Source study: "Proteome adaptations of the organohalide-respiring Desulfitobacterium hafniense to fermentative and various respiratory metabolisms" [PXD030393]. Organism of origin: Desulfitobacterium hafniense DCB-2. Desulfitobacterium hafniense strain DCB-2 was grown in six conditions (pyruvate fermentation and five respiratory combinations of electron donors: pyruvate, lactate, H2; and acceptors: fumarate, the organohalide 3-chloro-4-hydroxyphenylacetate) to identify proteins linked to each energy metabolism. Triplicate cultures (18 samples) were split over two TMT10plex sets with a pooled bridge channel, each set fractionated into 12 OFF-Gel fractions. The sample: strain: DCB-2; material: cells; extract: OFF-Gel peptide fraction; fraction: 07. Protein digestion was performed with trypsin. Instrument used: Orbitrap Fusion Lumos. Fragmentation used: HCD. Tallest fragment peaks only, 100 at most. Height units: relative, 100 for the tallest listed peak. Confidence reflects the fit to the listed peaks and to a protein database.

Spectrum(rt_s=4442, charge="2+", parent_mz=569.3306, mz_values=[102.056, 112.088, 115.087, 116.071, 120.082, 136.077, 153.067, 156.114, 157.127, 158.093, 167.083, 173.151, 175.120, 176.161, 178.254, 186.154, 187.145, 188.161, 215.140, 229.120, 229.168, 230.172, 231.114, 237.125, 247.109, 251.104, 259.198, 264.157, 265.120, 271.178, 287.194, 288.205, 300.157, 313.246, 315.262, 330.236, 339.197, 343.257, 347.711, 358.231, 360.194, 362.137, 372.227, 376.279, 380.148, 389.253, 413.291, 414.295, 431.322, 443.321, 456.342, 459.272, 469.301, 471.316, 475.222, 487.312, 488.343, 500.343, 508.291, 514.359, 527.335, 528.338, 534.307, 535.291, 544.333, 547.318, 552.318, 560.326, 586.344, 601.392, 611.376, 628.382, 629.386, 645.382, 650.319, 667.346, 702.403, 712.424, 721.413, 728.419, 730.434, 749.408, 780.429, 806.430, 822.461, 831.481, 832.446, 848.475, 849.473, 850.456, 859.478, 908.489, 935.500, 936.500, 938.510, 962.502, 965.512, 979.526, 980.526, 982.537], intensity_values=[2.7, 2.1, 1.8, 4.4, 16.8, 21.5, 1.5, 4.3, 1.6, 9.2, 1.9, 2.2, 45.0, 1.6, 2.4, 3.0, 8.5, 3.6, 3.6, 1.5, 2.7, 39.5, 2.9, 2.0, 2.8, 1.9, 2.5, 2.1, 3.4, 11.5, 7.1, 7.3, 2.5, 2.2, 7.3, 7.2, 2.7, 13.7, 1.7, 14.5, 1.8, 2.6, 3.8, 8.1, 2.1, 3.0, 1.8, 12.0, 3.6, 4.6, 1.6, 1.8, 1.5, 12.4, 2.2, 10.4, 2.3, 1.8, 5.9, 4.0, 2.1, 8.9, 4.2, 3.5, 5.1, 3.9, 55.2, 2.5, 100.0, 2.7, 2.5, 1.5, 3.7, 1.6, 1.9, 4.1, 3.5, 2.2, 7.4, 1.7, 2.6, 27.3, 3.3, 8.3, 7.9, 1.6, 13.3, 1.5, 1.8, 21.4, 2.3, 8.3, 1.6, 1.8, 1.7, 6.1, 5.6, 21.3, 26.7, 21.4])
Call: [TMT6plex]-GALDYTIR, probability 0.99
Molecular formula: C48[13C]4H85N12[15N]O15
Monoisotopic mass: 1136.6393 Da
Matched intensity: 61%
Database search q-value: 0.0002
Protein: Citrate lyase acyl carrier protein (Dhaf_4208, B8FTX3)
Taxon: Desulfitobacterium hafniense
Observed mass: 1136.647 Da
Fragment annotation: 586.344 -> b(4)+; 552.318 -> y(4)+; 175.120 -> y(1)+; 230.172 -> cleaved tag; 749.408 -> b(5)+; 136.077 -> immonium Y; 850.456 -> b(6)+; 358.231 -> b(2)+; 832.446 -> b(6)-H2O+; 471.316 -> b(3)+; 271.178 -> y(2)-NH3+; 158.093 -> y(1)-NH3+; 187.145 -> int(TI-CO); 822.461 -> a(6)+; 721.413 -> a(5)+; 288.205 -> y(2)+; 330.236 -> a(2)+; 287.194 -> b(1)+; 443.321 -> a(3)+; 534.307 -> y(4)-H2O+; 667.346 -> y(5)+; 372.227 -> y(3)-NH3+; 215.140 -> int(TI); 535.291 -> y(4)-NH3+; 265.120 -> int(YT); 780.429 -> y(6)+; 389.253 -> y(3)+; 247.109 -> int(YT-H2O); 362.137 -> int(DYT-H2O); 259.198 -> a(1)+; 560.326 -> prec-H2O++; 300.157 -> int(ALD); 112.088 -> immonium R-NH3; 380.148 -> int(DYT); 237.125 -> int(YT-CO); 650.319 -> y(5)-NH3+; 229.120 -> int(LD)